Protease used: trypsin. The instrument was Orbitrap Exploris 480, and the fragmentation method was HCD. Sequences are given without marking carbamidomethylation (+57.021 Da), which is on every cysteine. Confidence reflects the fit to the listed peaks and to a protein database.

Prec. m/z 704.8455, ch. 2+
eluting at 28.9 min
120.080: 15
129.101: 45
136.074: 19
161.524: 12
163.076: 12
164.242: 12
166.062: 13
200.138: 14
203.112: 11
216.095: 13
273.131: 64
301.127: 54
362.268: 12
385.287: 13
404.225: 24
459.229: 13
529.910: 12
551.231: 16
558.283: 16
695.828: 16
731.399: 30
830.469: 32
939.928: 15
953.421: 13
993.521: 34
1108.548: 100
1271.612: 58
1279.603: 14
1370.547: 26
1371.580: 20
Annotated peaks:
136.07 immonium Y
273.13 a2
301.13 b2
404.23 y4
695.83 precursor-18^2
731.40 y7
830.47 y8
993.52 y9
1108.55 y10
1271.61 y11
Best match: HYDYVIVDTAGR (0.99)
Modifications: none | Formula: C63H93N17O20 | Calculated monoisotopic mass: 1407.6783 Da | Precursor error: -1.3 ppm | Intensity explained: 58% | Bonds covered: 6 of 11 | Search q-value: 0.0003 | Order taken from the database: I6-D8, T9-R12